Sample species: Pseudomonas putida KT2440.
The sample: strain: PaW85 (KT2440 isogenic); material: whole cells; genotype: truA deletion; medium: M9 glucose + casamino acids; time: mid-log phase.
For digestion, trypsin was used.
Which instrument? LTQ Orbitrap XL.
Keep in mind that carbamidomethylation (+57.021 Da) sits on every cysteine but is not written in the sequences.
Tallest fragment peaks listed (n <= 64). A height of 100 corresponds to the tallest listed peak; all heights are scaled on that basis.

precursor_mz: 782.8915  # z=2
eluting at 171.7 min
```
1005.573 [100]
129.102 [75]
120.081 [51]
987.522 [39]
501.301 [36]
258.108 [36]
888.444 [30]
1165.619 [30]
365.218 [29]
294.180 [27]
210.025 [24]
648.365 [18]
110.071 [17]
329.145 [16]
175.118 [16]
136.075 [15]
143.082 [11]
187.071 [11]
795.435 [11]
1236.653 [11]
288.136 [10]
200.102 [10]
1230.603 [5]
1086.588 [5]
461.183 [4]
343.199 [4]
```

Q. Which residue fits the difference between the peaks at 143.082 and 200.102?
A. A difference of 57.020 is observed; it matches glycine (G), residue mass 57.021.

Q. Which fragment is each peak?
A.
Imm-F: 120.08
y(1)-H2O: 129.10
b(2): 143.08
int. GE: 187.07
b(3): 200.10
int. AGE: 258.11
b(4): 329.15
y(5): 501.30
y(6): 648.37
y(7): 795.44
y(9): 1005.57
y(10): 1165.62
y(11): 1236.65

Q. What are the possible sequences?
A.
1) AAGEACPIFFGPSLK - 99%

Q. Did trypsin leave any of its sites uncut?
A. Missed sites: 0.